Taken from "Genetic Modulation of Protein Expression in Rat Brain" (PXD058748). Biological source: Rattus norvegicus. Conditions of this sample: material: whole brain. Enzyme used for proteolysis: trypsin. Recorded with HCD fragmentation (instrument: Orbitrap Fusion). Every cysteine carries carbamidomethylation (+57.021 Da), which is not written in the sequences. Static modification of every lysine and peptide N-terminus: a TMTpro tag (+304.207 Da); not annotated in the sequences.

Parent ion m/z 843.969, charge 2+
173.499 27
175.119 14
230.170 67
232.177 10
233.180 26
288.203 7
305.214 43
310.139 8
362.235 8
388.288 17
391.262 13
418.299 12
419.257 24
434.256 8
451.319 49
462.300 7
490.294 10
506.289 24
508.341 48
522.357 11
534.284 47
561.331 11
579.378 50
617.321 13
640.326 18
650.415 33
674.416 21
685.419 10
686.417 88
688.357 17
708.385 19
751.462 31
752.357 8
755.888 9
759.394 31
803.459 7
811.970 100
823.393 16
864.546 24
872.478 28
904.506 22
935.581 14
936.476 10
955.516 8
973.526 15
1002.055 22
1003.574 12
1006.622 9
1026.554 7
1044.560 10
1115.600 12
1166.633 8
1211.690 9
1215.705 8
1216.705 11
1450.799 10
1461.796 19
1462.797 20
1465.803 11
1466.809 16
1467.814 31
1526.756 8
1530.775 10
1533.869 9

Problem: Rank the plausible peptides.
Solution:
1. NDM(ox)AALTAAGK (high, 99%)

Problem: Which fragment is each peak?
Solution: 305.214 -> whole tag, 391.262 -> a1, 419.257 -> b1, 451.319 -> y1, 506.289 -> a2, 508.341 -> y2, 534.284 -> b2, 579.378 -> y3, 617.321 -> b3-64, 650.415 -> y4, 688.357 -> b4-64, 751.462 -> y5, 752.357 -> b4, 759.394 -> b5-64, 811.970 -> precursor-64^2, 823.393 -> b5, 864.546 -> y6, 872.478 -> b6-64, 935.581 -> y7, 936.476 -> b6, 973.526 -> b7-64, 1006.622 -> y8, 1044.560 -> b8-64, 1115.600 -> b9-64

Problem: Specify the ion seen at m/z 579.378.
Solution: m/z 579.378 is due to y3, that is, the last 3 residues (AGK), charge 1+.

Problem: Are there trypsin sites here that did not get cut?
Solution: Missed cleavages: none.